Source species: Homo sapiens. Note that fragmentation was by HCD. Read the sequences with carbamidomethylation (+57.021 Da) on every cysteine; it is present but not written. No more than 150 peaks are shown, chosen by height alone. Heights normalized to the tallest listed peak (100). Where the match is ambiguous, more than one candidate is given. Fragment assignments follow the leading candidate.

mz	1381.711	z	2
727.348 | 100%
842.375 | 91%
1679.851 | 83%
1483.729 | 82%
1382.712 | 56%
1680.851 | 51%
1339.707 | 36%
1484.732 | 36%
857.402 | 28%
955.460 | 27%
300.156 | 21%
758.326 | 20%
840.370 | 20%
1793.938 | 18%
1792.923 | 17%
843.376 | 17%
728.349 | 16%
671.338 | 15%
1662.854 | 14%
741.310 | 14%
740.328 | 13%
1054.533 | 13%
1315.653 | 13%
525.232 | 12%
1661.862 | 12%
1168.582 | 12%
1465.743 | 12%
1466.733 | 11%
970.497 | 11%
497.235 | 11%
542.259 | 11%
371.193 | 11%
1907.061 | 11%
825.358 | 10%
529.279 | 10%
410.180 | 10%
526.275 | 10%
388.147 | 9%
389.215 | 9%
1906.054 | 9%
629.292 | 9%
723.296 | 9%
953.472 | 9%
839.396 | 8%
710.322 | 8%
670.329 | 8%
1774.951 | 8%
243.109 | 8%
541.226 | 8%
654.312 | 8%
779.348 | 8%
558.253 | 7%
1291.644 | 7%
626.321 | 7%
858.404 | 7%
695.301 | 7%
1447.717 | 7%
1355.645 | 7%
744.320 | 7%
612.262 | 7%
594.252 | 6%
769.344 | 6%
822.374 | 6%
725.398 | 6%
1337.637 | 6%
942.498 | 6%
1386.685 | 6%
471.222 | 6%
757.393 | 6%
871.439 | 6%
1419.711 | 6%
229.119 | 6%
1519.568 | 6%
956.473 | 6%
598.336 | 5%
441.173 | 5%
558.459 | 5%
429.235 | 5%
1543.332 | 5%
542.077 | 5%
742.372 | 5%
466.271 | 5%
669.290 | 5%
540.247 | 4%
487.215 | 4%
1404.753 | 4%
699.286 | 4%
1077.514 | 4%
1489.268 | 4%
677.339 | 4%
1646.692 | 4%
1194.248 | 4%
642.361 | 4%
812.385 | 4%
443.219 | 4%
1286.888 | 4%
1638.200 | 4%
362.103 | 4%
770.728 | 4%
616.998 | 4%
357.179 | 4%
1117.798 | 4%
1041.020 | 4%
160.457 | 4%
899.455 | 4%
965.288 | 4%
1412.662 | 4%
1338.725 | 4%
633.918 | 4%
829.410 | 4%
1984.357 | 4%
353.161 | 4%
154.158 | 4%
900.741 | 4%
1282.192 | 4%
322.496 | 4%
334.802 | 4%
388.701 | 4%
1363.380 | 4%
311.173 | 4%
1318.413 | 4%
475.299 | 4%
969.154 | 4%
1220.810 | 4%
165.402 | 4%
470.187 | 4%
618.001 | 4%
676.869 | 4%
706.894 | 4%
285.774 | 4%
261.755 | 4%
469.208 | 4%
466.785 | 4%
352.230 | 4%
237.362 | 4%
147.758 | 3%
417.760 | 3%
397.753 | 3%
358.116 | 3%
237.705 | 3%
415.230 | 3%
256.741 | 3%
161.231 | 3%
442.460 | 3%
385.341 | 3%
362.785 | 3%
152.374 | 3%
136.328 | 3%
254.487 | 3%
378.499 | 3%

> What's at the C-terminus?
Lysine [K].

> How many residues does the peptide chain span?
Its length is 28 residues.

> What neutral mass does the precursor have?
2761.407 Da, the result of (m/z minus 1.00728) times 2.

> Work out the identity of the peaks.
y4+: 389.215
y5+ +H: 526.275
y7+ +GS: 670.329
y8+ +G: 727.348
y9+ +N(deam): 842.375
y10+ +I: 955.460
y11+ +V: 1054.533
y12+ +N: 1168.582
y13+ +F: 1315.653
y14+ +A: 1386.685
y15+ +P: 1483.729
y15++: 742.372
y17+ +PV: 1679.851
y18+ +L: 1792.923
b3+ +ADL: 300.156
b4+ +A: 371.193
b6+ +GN: 542.259
b7+ +S: 629.292
b8+ +E: 758.326
b9+ +V: 857.402
b10+ +I: 970.497
y8-NH3+: 710.322
y9-NH3+: 825.358
y15-H2O+: 1465.743
y17-H2O+: 1661.862
y18-H2O+: 1774.951
b6-NH3+: 525.232
b7-NH3+: 612.262
b8-H2O+: 740.328
b8-NH3+: 741.310
b9-H2O+: 839.396
b9-NH3+: 840.370
b10-NH3+: 953.472
a9+: 829.410
a10+: 942.498
DL internal: 229.119
AGN internal: 243.109
GSHA internal: 353.161
DLAG internal: 357.179
GNSE internal: 388.147
SEVI internal: 429.235
PAFNV internal: 529.279
PAFNVI internal: 642.361
y8+ isotope: 728.349
y9+ isotope: 843.376
b9+ isotope: 858.404
y15+ isotope: 1484.732
y17-H2O+ isotope: 1662.854
y17+ isotope: 1680.851
y18+ isotope: 1793.938

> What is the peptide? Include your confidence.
{"ADLAGNSEVILPVPAFNVIN(deam)GGSHAGNK": "99%"}

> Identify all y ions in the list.
y4, y5, y7, y8, y9, y10, y11, y12, y13, y14, y15, y17 and y18.